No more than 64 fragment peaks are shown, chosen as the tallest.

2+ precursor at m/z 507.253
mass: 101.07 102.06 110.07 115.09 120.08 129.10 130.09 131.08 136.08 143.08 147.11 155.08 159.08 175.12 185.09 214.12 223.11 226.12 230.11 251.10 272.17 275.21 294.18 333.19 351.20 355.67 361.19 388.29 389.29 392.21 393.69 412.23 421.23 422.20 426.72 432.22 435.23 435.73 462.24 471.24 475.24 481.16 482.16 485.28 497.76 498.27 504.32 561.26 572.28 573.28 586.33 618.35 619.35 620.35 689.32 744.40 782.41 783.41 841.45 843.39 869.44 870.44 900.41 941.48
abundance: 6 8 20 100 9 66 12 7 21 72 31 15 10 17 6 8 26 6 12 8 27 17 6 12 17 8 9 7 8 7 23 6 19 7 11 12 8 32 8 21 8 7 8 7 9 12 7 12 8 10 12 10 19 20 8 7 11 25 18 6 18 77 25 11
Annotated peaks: 175.12 y1 +R, 361.19 y3 +GE, 432.22 y4 +A, 561.26 y5 +E, 689.32 y6 +Q, 393.69 y7++ +P, 843.39 y8 +G, 422.20 y8++, 900.41 y9 +G, 101.07 imm(Q), 102.06 imm(E)
Best hit: IGGPQEAGER
Chance of being right: 0.90
Modified residues: none; Monoisotopic mass: 1012.4938 Da; Explained intensity: 12%; Bond coverage: 8 of 9; Order taken from the database: G8-E9

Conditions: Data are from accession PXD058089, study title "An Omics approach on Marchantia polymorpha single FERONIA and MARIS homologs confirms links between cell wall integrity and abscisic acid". Sample: Marchantia polymorpha. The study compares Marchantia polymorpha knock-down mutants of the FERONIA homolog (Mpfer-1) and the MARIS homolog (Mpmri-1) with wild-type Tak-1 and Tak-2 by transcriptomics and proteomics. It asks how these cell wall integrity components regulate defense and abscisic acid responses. The sample: run type: fraction series; material: thallus with rhizoids; pooled conditions: Tak-1, Tak-2, Mpfer-1, Mpmri-1; extract: strong cation exchange fractionation; fraction: SCX fraction 5. The peptides come from proteins digested with trypsin. How were the spectra acquired? On Q Exactive Plus, using HCD.